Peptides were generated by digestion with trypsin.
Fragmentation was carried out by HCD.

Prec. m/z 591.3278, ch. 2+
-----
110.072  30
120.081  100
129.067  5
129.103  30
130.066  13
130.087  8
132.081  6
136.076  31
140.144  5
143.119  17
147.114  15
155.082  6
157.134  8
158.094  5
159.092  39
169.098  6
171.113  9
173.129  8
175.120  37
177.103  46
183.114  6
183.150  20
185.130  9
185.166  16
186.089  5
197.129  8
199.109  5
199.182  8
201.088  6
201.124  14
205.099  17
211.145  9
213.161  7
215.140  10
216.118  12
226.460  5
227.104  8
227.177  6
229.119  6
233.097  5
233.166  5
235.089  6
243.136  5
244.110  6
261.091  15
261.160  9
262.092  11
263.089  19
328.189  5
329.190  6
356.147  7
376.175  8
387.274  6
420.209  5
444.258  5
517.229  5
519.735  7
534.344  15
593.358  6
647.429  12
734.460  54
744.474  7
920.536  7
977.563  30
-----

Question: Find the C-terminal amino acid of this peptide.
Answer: It is arginine (R).

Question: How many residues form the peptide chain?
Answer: 10 amino acid residues.

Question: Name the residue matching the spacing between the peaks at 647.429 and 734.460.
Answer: The spacing of 87.031 matches serine (S), whose residue mass is 87.032.

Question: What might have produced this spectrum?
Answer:
1) GFGWSIFLVR - 99%

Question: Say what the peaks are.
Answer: imm F 120.081, y6 734.460, a2 177.103, imm W 159.092, y1 175.120, y8 977.563, b2 205.099, internal LV-CO 185.166, y4 534.344, internal SI 201.124, y5 647.429, internal IF 261.160, internal SI-CO 173.129, internal LV 213.161, y7 920.536, internal SI-H2O 183.114, b3-H2O 244.110, y3 387.274, internal IF-CO 233.166, y1-NH3 158.094

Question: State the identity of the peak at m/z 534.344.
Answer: The signal at m/z 534.344 is annotated y4: the last 4 residues (FLVR), charge 1+.